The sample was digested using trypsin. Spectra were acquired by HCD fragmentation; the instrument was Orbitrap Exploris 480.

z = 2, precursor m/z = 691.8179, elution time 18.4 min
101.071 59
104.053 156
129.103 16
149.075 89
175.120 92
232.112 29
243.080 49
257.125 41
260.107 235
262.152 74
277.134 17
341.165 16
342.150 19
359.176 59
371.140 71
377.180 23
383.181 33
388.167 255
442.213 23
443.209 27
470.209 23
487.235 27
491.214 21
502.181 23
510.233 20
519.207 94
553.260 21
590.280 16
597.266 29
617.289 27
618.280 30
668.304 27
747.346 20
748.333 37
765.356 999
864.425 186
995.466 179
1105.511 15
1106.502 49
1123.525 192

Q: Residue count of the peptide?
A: 12 amino acid residues.

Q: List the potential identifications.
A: MQQMVPASGYDR (0.99)

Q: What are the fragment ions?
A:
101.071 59 imm(Q)
104.053 156 imm(M)
129.103 16 ?
149.075 89 ?
175.120 92 y1
232.112 29 a2
243.080 49 b2-NH3
257.125 41 internal-QQ
260.107 235 b2
262.152 74 ?
277.134 17 ?
341.165 16 ?
342.150 19 ?
359.176 59 internal-QMV
371.140 71 b3-NH3
377.180 23 ?
383.181 33 y7++
388.167 255 b3
442.213 23 ?
443.209 27 ?
470.209 23 ?
487.235 27 internal-QQMV
491.214 21 a4
502.181 23 b4-NH3
510.233 20 y4
519.207 94 b4
553.260 21 y10-H2O++
590.280 16 a5
597.266 29 y5
617.289 27 y11-H2O++
618.280 30 b5
668.304 27 y6
747.346 20 y7-H2O
748.333 37 y7-NH3
765.356 999 y7
864.425 186 y8
995.466 179 y9
1105.511 15 y10-H2O
1106.502 49 y10-NH3
1123.525 192 y10

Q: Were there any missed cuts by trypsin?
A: None.